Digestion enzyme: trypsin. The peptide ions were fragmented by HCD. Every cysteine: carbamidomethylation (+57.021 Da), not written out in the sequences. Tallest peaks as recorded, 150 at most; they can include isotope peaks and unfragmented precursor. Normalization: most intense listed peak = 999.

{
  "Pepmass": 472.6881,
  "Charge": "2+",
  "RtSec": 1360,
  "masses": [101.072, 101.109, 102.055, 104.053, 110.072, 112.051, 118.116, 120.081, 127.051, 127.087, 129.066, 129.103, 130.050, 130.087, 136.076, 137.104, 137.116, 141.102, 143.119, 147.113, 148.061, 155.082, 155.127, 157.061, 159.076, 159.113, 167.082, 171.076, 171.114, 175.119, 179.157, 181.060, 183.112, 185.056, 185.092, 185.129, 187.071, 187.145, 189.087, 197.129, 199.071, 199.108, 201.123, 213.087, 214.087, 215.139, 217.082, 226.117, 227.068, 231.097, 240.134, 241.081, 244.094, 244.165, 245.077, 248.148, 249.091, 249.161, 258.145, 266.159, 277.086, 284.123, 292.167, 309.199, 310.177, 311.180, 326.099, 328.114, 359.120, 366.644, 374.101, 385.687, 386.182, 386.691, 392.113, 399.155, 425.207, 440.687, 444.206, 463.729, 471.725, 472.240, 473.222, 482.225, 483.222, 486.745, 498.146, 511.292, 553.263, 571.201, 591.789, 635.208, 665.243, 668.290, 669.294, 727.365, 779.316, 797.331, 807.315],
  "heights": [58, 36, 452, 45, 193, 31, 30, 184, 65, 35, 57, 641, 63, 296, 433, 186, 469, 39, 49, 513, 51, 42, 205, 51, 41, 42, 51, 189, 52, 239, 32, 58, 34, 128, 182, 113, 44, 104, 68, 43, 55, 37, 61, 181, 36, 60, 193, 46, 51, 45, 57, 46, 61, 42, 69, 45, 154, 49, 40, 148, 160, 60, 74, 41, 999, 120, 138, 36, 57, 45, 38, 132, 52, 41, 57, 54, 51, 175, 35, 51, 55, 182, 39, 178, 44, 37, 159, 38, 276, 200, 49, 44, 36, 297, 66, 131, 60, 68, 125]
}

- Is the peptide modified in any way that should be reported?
  Modified: yes (oxidation on M1).

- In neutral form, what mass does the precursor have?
  By the relation M = (m/z − 1.00728) × 2, M is 943.362 Da.

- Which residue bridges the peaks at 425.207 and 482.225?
  Difference 57.018, in line with glycine (G) (residue mass 57.021).

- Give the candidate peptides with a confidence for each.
  M(+15.99)EDAGDYK, 99%

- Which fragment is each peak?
  101.109 imm. K; 102.055 imm. E; 104.053 imm. M; 129.103 y1-H2O; 130.087 y1-NH3; 136.076 imm. Y; 147.113 y1; 213.087 b2-CH4SO; 244.094 int(DAG); 249.091 a2; 277.086 b2; 292.167 y2-H2O; 310.177 y2; 311.180 y2 13C; 328.114 b3-CH4SO; 359.120 int(DAGD); 374.101 b3-H2O; 392.113 b3; 399.155 b4-CH4SO; 425.207 y3; 440.687 precursor-CH4SO^2; 482.225 y4; 553.263 y5; 571.201 b6-CH4SO; 668.290 y6; 669.294 y6 13C; 779.316 y7-H2O; 797.331 y7

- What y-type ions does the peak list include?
  y1, y2, y3, y4, y5, y6 and y7.